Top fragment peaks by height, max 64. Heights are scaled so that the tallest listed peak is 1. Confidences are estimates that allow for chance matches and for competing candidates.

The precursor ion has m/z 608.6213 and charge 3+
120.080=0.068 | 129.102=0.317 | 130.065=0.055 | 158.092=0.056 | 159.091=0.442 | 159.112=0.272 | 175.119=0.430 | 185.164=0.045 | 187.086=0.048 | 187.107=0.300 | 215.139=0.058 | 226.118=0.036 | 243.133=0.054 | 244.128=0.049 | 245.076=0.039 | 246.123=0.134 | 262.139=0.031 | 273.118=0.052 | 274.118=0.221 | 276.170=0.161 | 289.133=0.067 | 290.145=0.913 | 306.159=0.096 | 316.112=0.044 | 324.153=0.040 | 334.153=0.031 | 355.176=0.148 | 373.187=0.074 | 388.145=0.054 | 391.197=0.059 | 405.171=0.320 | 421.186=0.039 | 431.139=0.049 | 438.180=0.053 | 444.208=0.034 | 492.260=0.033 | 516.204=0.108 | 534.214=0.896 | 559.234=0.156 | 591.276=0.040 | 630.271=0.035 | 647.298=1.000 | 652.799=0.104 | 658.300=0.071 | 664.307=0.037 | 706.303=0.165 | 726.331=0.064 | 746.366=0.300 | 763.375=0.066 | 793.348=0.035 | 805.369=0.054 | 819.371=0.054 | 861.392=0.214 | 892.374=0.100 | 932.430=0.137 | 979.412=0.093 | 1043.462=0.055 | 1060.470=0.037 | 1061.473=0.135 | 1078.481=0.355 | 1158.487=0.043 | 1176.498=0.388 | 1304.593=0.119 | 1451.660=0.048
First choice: VSWFKDEADVLEDDR
Match probability: 99%
PTMs: none; Elemental formula: C80H118N20O29; Calculated mass: 1822.8374 Da; Precursor mass error: +2.6 ppm; Intensity explained: 85%; Backbone bonds with an ion: 13 of 14; Protein: Titin (TTN, Q8WZ42); Species: Homo sapiens; Measured neutral mass: 1822.842 Da
Fragment assignments:
120.08 → immonium F
158.09 → y1-NH3
159.09 → immonium W
159.11 → a2
175.12 → y1
187.11 → b2
215.14 → internal LE-CO
243.13 → internal LE
244.13 → internal KD
245.08 → internal DE
246.12 → internal SW-CO
273.12 → y2-NH3
274.12 → internal SW
276.17 → internal FK
290.15 → y2
306.16 → internal WF-CO
316.11 → internal DEA
324.15 → y5²⁺
334.15 → internal WF
355.18 → b3-H2O
373.19 → b3
388.15 → y3-NH3
391.20 → internal FKD
405.17 → y3
421.19 → internal SWF
431.14 → internal DEAD
444.21 → internal KDEA
516.20 → y4-H2O
534.21 → y4
630.27 → y5-NH3
647.30 → y5
652.80 → y11²⁺
726.33 → y12²⁺
746.37 → y6
763.38 → b6
819.37 → y13²⁺
861.39 → y7
932.43 → y8
1043.46 → y9-H2O
1060.47 → b9-H2O
1061.47 → y9
1078.48 → b9
1158.49 → y10-H2O
1176.50 → y10
1304.59 → y11
1451.66 → y12

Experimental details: The sample analysed here came from Homo sapiens. Conditions of this sample: clinical group: histologically normal; time: adult; material: heart; extract: SDS-PAGE gel protein fractionation; method: gel fractionation, LTQ Orbitrap Elite; fraction: 03. Protein digestion was performed with trypsin. The spectra were recorded with HCD fragmentation.